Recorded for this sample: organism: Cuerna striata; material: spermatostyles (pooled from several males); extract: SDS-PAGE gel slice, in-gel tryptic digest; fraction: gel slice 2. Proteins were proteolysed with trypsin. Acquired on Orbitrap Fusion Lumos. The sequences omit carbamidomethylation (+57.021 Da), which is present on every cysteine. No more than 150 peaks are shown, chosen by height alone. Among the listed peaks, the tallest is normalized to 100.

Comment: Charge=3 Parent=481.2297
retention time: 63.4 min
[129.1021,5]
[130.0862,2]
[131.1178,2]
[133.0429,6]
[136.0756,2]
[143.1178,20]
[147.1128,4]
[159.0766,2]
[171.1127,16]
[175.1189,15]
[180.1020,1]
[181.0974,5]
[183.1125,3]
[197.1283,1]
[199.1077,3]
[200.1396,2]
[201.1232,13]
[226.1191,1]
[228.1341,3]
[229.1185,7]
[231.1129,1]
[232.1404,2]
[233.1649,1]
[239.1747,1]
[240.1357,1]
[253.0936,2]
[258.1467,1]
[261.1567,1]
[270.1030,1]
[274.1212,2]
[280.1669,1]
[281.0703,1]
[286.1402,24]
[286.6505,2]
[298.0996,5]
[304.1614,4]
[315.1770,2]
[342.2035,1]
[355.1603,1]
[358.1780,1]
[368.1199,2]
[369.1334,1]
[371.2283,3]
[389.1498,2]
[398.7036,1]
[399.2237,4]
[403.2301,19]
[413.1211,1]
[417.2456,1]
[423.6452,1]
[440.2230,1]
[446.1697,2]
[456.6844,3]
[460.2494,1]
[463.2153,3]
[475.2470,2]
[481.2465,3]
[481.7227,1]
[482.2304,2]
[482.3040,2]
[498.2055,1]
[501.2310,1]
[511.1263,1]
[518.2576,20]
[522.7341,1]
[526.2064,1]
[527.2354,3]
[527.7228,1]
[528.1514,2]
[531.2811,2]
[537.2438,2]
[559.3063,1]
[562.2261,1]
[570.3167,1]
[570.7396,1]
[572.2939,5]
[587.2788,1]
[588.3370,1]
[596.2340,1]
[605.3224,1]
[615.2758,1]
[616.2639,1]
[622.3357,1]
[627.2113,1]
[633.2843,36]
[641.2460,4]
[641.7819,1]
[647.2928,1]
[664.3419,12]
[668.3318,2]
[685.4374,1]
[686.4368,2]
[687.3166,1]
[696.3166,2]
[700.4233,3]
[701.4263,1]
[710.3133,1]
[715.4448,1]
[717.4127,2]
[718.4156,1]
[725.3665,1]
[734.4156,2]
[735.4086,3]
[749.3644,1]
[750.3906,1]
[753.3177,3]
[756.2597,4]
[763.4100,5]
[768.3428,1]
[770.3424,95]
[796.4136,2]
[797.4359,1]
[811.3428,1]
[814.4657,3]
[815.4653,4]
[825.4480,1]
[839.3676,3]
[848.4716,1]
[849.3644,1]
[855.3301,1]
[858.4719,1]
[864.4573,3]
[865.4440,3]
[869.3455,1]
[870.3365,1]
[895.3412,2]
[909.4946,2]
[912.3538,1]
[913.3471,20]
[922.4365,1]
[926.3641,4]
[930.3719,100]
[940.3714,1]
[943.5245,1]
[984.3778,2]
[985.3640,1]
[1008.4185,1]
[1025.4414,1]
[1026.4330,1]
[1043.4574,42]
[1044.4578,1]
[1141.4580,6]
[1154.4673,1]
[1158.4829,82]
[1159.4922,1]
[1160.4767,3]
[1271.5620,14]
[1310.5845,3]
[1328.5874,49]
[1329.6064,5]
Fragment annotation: {"133.04": "immonium C(cam)", "143.12": "a2", "171.11": "b2", "175.12": "y1", "201.12": "internal ID-CO", "229.12": "internal ID", "253.09": "internal HD", "274.12": "internal LC", "286.14": "internal GID", "304.16": "y2", "342.20": "internal IDL", "368.12": "internal HDD", "371.23": "a4", "389.15": "internal DLC", "399.22": "b4", "403.23": "y3", "413.12": "internal CHD", "456.68": "y7-H2O^2", "501.23": "y4-NH3", "518.26": "y4", "526.21": "internal DLCH", "528.15": "internal CHDD", "570.74": "y9-H2O^2", "615.28": "y5-H2O", "633.28": "y5", "753.32": "y6-NH3", "770.34": "y6", "912.35": "y7-H2O", "913.35": "y7-NH3", "930.37": "y7", "1025.44": "y8-H2O", "1026.43": "y8-NH3", "1043.46": "y8", "1044.46": "y8+i", "1141.46": "y9-NH3", "1158.48": "y9", "1159.49": "y9+i", "1271.56": "y10", "1310.58": "y11-H2O", "1328.59": "y11"}
Rank 1: LGIDLCHDDVER [near certain, 99%]
Modifications: only the fixed ones
Chemical formula: C59H96N18O22S
Theoretical neutral mass: 1440.6667 Da
Precursor error: +0.4 ppm
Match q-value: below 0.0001
Source protein: Tektin (g.24846, A0A1B6GLH9)